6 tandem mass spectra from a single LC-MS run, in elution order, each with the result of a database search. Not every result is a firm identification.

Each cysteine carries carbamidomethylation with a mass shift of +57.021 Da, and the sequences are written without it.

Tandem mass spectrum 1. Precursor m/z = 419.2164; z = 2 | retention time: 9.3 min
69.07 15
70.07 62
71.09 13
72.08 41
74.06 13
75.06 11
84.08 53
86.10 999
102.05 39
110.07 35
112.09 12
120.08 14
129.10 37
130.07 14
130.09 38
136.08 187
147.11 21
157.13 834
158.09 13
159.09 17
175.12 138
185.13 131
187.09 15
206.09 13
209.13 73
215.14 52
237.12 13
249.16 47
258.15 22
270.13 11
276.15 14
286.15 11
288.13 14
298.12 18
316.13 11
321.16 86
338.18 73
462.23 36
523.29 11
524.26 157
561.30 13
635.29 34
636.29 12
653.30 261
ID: unassigned
Measured neutral mass: 836.418 Da

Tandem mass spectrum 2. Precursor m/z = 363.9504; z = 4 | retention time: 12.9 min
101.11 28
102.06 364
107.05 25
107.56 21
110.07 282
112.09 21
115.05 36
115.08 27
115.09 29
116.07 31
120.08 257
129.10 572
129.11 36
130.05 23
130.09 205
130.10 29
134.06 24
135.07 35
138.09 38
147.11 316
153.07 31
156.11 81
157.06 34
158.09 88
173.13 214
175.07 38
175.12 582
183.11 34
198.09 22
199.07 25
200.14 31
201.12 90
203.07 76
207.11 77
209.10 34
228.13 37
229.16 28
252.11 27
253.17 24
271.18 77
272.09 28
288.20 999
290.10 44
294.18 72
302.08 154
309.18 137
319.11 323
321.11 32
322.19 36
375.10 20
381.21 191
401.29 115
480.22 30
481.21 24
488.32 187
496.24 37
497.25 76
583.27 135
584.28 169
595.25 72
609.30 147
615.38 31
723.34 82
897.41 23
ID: KDIDHNIESIIR, probability 0.99
Theoretical neutral mass: 1451.7732 Da
Precursor mass error: -0.5 ppm
Protein match: Formamidase (amiF, O25836)
Species: Helicobacter pylori
Measured neutral mass: 1451.772 Da
Peak identities: a1+ at 101.11 | E immonium at 102.06 | H immonium at 110.07 | R-NH3 immonium at 112.09 | y1-NH3+ at 158.09 | y1+ at 175.12 | y2-NH3+ at 271.18 | y2+ at 288.20 | y5++ at 309.18 | y3+ at 401.29 | internal IDHN at 480.22 | internal DIDH at 481.21 | y4+ at 488.32 | b5+ at 609.30 | b6+ at 723.34

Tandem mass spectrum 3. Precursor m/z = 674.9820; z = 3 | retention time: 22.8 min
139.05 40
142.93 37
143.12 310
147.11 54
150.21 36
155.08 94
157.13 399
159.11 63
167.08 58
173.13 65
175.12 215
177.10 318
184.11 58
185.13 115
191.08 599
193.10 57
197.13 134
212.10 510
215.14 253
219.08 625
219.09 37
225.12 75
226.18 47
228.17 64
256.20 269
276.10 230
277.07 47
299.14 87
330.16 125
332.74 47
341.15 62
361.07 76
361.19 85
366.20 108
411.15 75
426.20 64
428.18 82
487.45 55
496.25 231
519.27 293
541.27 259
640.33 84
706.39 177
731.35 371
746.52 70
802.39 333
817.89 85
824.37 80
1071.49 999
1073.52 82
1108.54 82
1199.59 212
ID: M[Oxidation]AGLNADEDRNNPISSFR, probability 0.90
Theoretical neutral mass: 2021.9225 Da
Precursor mass error: +0.8 ppm
Protein match: Cell division protein FtsA (ftsA, Q9ZKM3)
Species: Helicobacter pylori
Measured neutral mass: 2021.924 Da
Peak identities: b2-CH4SO+ at 155.08 | y1+ at 175.12 | a2+ at 191.08 | b3-CH4SO+ at 212.10 | b2+ at 219.08 | b3+ at 276.10 | y4+ at 496.25 | y6+ at 706.39
Apparently also in the isolation window: AIPNSELVKPGDAPDACLR, charge 3, m/z 675.01; its peaks: b2+ at 185.13 | y4+ at 519.27 | y6+ at 731.35 | y7+ at 802.39 | y10+ at 1071.49 | y11+ at 1199.59

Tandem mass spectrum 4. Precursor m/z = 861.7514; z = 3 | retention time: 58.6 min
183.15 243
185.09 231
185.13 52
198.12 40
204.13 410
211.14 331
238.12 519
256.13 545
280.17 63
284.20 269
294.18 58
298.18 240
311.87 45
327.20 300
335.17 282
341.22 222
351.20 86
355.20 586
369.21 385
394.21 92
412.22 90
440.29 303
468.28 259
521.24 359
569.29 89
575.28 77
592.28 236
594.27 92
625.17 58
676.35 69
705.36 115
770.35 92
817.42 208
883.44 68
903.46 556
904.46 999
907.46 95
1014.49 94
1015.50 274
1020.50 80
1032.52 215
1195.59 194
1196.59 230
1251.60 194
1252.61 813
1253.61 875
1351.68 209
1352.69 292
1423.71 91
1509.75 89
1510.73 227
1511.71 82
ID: GIIASSACLQGEVNYHLNTHNER, probability 0.60
Measured neutral mass: 2582.232 Da
Peak identities: b3+ at 284.20 | y9++ at 592.28 | y6+ at 770.35 | y7+ at 883.44 | b17++ at 907.46 | y8+ at 1020.50

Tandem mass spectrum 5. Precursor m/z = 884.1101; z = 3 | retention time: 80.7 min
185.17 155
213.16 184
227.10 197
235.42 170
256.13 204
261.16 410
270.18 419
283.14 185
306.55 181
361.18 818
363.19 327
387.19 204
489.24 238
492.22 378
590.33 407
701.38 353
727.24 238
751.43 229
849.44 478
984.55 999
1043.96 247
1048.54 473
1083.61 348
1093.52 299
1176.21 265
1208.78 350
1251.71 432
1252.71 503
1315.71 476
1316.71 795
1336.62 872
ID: KSQVFSTAEDNQPAVSIM[Oxidation]VLQGER, probability 0.90
Theoretical neutral mass: 2649.3068 Da
Precursor mass error: +0.6 ppm
Protein match: Chaperone protein DnaK (dnaK, P55994)
Species: Helicobacter pylori
Measured neutral mass: 2649.308 Da
Peak identities: y3+ at 361.18 | y4+ at 489.24 | b5+ at 590.33 | y6+ at 701.38 | b8+ at 849.44 | y9-CH4SO+ at 984.55 | y9+ at 1048.54 | y10-CH4SO+ at 1083.61 | b10+ at 1093.52 | y12-CH4SO+ at 1251.71 | y12-CH4SO+ isotope at 1252.71 | y12+ at 1315.71

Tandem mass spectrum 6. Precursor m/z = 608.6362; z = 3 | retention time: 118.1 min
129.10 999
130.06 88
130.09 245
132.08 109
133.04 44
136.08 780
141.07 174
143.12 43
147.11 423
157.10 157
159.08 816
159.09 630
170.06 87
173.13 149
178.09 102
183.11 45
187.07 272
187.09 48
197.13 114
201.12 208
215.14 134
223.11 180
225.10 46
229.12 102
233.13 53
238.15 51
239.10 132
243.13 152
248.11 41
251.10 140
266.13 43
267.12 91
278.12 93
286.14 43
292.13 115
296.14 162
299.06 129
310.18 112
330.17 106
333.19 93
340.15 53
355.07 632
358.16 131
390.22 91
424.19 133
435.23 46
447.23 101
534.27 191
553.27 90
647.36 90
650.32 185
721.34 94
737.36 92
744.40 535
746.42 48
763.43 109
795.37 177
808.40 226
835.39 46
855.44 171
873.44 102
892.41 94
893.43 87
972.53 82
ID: YSIEIDMVEPISHYK, probability 0.99
Theoretical neutral mass: 1822.8811 Da
Precursor mass error: +3.1 ppm
Measured neutral mass: 1822.887 Da
Peak identities: y1-H2O+ at 129.10 | y1-NH3+ at 130.09 | Y immonium at 136.08 | y1+ at 147.11 | a2+ at 223.11 | b2+ at 251.10 | y2+ at 310.18 | internal SIE at 330.17 | internal EID-H2O at 340.15 | internal EID at 358.16 | internal PISH at 435.23 | y3+ at 447.23 | y4+ at 534.27 | y5+ at 647.36 | b6+ at 721.34 | y6+ at 744.40 | y7-H2O+ at 855.44 | y7+ at 873.44 | y8+ at 972.53

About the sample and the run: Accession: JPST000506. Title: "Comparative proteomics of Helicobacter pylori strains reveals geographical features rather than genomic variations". The study profiles the whole proteomes of 7 Helicobacter pylori strains by LC-MS/MS. It searches the data against a non-redundant tryptic peptide database built from 52 sequenced H. pylori genomes, so that strains without a sequenced genome can also be analysed. Strains are clustered by proteome profile and compared with genome-based clustering, and phosphorylation sites are identified. The protein sample was treated with trypsin for digestion.